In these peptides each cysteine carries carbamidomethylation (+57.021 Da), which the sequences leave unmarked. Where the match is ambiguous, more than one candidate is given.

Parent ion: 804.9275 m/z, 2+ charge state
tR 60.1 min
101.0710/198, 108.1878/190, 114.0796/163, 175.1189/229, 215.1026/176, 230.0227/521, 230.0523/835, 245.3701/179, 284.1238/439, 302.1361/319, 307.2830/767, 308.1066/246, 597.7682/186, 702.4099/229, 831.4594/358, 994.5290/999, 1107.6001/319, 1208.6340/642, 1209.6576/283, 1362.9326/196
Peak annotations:
* 175.1189 = y1
* 702.4099 = y6
* 831.4594 = y7
* 994.5290 = y8
* 1107.6001 = y9
* 1208.6340 = y10
* 215.1026 = b2
* 302.1361 = b3
* 284.1238 = b3-H2O
ID: VDSVTLYETIAELR (99%)
Mods: none | Molecular formula: C71H117N17O25 | Theoretical neutral mass: 1607.8407 Da | Mass error: -0.1 ppm | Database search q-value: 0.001 | Species: Ixodes ricinus | Measured neutral mass: 1607.840 Da | Stretches of unproven order: V1-D2, T9-L13

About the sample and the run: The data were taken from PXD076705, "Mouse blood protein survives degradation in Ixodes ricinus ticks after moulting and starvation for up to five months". Origin (species): Ixodes ricinus. The study asks whether mouse blood proteins taken up by Ixodes ricinus larvae persist through moulting into nymphs and during later starvation, which is relevant to alpha-Gal sensitisation by ticks. Larvae were fed on mice and moulted into nymphs, and pooled nymphs were analysed at 0, 10 and 20 weeks of starvation. Unfed larvae served as the negative control. Protein digestion was performed with trypsin. Instrument = Q Exactive HF; fragmentation = HCD.